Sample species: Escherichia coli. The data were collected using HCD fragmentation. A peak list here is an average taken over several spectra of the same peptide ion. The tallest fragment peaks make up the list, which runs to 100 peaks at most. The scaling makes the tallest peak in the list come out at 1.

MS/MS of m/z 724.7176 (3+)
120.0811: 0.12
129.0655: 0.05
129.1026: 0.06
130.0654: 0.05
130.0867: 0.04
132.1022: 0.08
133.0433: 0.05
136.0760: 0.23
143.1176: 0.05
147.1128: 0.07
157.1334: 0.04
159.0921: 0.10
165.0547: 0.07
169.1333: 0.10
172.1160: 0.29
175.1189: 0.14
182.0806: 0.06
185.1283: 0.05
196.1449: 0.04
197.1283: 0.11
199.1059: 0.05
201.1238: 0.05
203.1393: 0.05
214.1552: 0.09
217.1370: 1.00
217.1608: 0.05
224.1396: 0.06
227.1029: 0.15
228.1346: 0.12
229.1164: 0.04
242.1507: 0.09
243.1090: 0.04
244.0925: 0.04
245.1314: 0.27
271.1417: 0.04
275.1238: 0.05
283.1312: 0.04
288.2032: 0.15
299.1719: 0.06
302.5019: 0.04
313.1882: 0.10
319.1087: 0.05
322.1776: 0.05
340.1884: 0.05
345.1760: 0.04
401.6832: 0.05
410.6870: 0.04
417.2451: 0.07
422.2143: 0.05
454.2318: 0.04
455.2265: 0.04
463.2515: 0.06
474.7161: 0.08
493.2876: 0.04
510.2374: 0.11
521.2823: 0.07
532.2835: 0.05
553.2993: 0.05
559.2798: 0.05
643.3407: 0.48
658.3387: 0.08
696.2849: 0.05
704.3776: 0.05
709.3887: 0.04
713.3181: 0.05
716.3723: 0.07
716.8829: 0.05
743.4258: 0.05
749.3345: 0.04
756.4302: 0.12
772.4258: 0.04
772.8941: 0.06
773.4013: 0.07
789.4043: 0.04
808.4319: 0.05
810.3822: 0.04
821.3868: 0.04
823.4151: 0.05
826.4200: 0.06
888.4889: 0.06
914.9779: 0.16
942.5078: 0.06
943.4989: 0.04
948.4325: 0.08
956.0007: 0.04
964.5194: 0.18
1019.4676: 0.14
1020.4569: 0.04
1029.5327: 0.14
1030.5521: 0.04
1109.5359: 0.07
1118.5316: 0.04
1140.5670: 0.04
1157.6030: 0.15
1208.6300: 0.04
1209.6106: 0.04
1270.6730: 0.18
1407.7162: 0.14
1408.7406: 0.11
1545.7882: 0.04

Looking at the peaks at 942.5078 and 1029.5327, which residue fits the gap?
The residue matching the gap of 87.0249 is serine (S), residue mass 87.0320.

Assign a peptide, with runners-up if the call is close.
MIVGNIHHLQSWLPEELR [0.99]

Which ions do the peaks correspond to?
159.09 W immonium, 175.12 y1, 199.11 internal PE-CO, 214.16 internal LQ-CO, 217.14 a2, 227.10 internal PE, 228.13 internal NI, 242.15 internal LQ, 245.13 b2, 271.14 internal VGN, 275.12 internal HH, 288.20 y2, 322.18 y5++, 340.19 internal LPE, 417.25 y3, 422.21 internal GNIH, 463.25 y7-NH3++, 643.34 y5, 704.38 y11++, 756.43 y6, 772.89 y12++, 773.40 y12++ M+1, 914.98 y15++, 942.51 y7, 943.50 y7 M+1, 956.00 y16-NH3++, 964.52 y16++, 1029.53 y8, 1030.55 y8 M+1, 1140.57 y9-NH3, 1157.60 y9, 1270.67 y10, 1407.72 y11, 1408.74 y11 M+1

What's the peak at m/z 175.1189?
You are looking at y1 at m/z 175.1189, which corresponds to the last residue (R), charge 1+.

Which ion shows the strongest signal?
m/z 217.1370: a2, the first 2 residues (MI), charge 1+, minus CO.